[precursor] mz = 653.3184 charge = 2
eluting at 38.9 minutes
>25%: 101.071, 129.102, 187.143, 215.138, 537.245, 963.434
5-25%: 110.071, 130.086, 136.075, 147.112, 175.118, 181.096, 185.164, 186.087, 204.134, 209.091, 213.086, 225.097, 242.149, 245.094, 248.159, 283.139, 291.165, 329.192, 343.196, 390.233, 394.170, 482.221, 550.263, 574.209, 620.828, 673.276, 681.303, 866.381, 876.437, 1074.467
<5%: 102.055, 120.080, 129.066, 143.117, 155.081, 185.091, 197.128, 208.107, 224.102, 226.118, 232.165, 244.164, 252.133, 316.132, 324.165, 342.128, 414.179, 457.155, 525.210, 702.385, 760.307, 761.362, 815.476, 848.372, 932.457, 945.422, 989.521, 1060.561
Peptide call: TLQPGQMC(cam)VSGK
Probability: 99%
PTMs: carbamidomethylation on C8 | Molecular formula: C53H92N16O18S2 | Calculated monoisotopic mass: 1304.6217 Da | Precursor error: +0.4 ppm | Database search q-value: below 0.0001 | Species: Sparus aurata | Observed mass: 1304.622 Da
Peak assignments: imm. Q = 101.071 | y1-H2O = 129.102 | y1-NH3 = 130.086 | y1 = 147.112 | int(PG) = 155.081 | int(GQ) = 186.087 | a2 = 187.143 | b2-H2O = 197.128 | y2 = 204.134 | b2 = 215.138 | int(QP) = 226.118 | int(LQ) = 242.149 | int(QPG) = 283.139 | y3 = 291.165 | b3 = 343.196 | y4 = 390.233 | int(PGQM) = 414.179 | y9^2 = 482.221 | y10-H2O^2 = 537.245 | y5 = 550.263 | int(PGQMC(cam)) = 574.209 | int(PGQMC(cam)V) = 673.276 | y6 = 681.303 | y8-H2O = 848.372 | y8 = 866.381 | y9-H2O = 945.422 | y9 = 963.434 | y10-NH3 = 1074.467

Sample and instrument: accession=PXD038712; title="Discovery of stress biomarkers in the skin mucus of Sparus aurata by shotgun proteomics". Species: Sparus aurata. Skin mucus diluted, solubilised with DTT/EDTA buffer, cleaned up with a 2D clean-up kit, SP3 preparation, trypsin/LysC digestion; nanoLC C18 (50 cm) on Q Exactive, positive DDA top-10 HCD. The digesting enzyme was trypsin. Acquired on Q Exactive.